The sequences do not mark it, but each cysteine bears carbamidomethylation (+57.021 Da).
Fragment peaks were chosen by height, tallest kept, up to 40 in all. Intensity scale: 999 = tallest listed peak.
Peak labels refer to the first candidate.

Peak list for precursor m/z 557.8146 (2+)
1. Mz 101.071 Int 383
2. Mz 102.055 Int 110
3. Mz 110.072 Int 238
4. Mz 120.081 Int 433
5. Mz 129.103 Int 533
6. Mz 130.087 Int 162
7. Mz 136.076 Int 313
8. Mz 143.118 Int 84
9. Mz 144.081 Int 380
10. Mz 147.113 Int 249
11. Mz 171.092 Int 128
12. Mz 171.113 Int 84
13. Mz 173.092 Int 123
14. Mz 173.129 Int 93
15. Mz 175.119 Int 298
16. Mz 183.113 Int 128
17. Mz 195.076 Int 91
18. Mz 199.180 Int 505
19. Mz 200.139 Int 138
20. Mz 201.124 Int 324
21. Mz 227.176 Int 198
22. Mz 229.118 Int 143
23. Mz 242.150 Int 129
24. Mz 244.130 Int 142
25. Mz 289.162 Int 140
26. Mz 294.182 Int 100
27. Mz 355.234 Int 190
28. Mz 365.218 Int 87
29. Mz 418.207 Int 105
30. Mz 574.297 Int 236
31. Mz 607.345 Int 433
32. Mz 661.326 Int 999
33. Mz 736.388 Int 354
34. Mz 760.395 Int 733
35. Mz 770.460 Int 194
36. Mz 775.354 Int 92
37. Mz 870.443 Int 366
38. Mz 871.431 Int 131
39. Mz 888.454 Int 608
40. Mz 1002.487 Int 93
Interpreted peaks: 175.12 y1 +R | 289.16 y2 +N | 418.21 y3 +E | 574.30 y5 +GV | 661.33 y6 +S | 760.40 y7 +V | 888.45 y8 +Q | 227.18 b2 +LL | 355.23 b3 +Q | 870.44 y8-H2O | 871.43 y8-NH3 | 199.18 a2 | 201.12 internal-VE-CO | 229.12 internal-VE | 242.15 internal-LQ | 244.13 internal-VSG | 101.07 imm Q | 102.06 imm E
What it could be:
1) LLQVSGVENR: very strong
Mods: none
Monoisotopic mass: 1113.6142 Da
Precursor mass error: +0.4 ppm
Cleavages seen: 7 of 9
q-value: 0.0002
Protein match: TOG domain-containing protein (Tb10.389.0150, Q388R9)
Measured neutral mass: 1113.615 Da
Order not fixed by the main ion series: G6-V7

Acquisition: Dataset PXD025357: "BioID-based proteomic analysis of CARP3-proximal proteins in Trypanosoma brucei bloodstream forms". The sample under study is from Trypanosoma brucei. The proteins had been digested by trypsin. Tandem mass spectra were obtained on Q Exactive. Processing: isotope clusters collapsed and converted to charge 1; other peaks left as measured.